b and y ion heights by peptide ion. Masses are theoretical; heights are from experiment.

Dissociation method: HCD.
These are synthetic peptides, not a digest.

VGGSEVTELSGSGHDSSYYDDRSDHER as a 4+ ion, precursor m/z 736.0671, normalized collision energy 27
pk 157.097 258 (b2+)
pk 175.119 62 (y1+)
pk 214.119 107 (b3+)
pk 301.151 70 (b4+)
pk 400.194 55 (y6++)
pk 430.193 168 (b5+)
pk 441.220 149 (y3+)
pk 457.707 320 (y7++)
pk 515.221 17 (y8++)
pk 529.262 72 (b6+)
pk 594.575 29 (y14+++)
pk 613.582 14 (y15+++)
pk 630.309 21 (b7+)
pk 642.593 21 (y16+++)
pk 661.600 60 (y17+++)
pk 678.284 28 (y10++)
pk 690.611 170 (y18+++)
pk 706.818 27 (b15++)
pk 728.306 259 (y19+++)
pk 759.352 32 (b8+)
pk 765.316 142 (y12++)
pk 771.320 151 (y20+++)
pk 805.002 999 (y21+++)
pk 822.830 77 (y13++)
pk 838.025 513 (y22+++)
pk 875.382 99 (b18++)
pk 881.039 217 (y23+++)
pk 891.359 38 (y14++)
pk 910.050 126 (y24+++)
pk 914.407 19 (y7+)
pk 919.870 84 (y15++)
pk 923.050 63 (b26+++)
pk 929.057 358 (y25+++)
pk 948.064 854 (y26+++)
pk 963.386 84 (y16++)
pk 991.897 264 (y17++)
pk 1014.427 15 (b20++)
pk 1035.413 421 (y18++)
pk 1091.955 199 (y19++)
pk 1156.476 78 (y20++)
pk 1207.000 186 (y21++)
pk 1256.534 34 (y22++)

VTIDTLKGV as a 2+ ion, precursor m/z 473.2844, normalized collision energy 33
pk 118.086 148 (y1+)
pk 175.108 97 (y2+)
pk 201.123 879 (b2+)
pk 303.203 999 (y3+)
pk 416.287 187 (y4+)
pk 517.334 410 (y5+)
pk 632.361 843 (y6+)
pk 745.445 624 (y7+)
pk 828.483 71 (b8+)
pk 846.493 434 (y8+)

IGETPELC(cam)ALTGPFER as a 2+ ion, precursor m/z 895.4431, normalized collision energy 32
pk 171.113 246 (b2+)
pk 175.119 134 (y1+)
pk 300.155 278 (b3+)
pk 304.162 33 (y2+)
pk 401.203 191 (b4+)
pk 451.230 14 (y3+)
pk 498.256 18 (b5+)
pk 525.755 11 (y9++)
pk 548.283 135 (y4+)
pk 582.298 32 (y10++)
pk 605.304 453 (y5+)
pk 627.298 60 (b6+)
pk 695.345 330 (y12++)
pk 706.352 544 (y6+)
pk 740.383 28 (b7+)
pk 745.869 68 (y13++)
pk 819.436 321 (y7+)
pk 890.473 490 (y8+)
pk 900.413 12 (b8+)
pk 971.450 20 (b9+)
pk 1050.504 693 (y9+)
pk 1163.588 373 (y10+)
pk 1292.630 150 (y11+)
pk 1389.683 999 (y12+)
pk 1490.731 56 (y13+)
pk 1676.795 22 (y15+)

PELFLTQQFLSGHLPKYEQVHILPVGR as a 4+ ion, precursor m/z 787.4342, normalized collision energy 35
pk 175.119 303 (y1+)
pk 227.103 999 (b2+)
pk 340.187 481 (b3+)
pk 396.248 76 (y7++)
pk 428.262 410 (y4+)
pk 487.255 148 (b4+)
pk 541.346 358 (y5+)
pk 600.339 48 (b5+)
pk 644.027 59 (y17+++)
pk 654.430 236 (y6+)
pk 655.864 65 (y11++)
pk 667.359 45 (b17+++)
pk 701.387 42 (b6+)
pk 768.438 400 (y13++)
pk 791.489 277 (y7+)
pk 806.430 48 (b14++)
pk 824.980 91 (y14++)
pk 849.799 134 (y22+++)
pk 869.464 74 (b22+++)
pk 887.494 110 (y23+++)
pk 922.021 89 (y16++)
pk 936.517 74 (y24+++)
pk 957.504 67 (b8+)
pk 965.536 162 (y17++)
pk 974.211 65 (y25+++)
pk 1022.079 132 (y18++)
pk 1095.613 101 (y19++)
pk 1159.642 105 (y20++)
pk 1535.869 127 (y13+)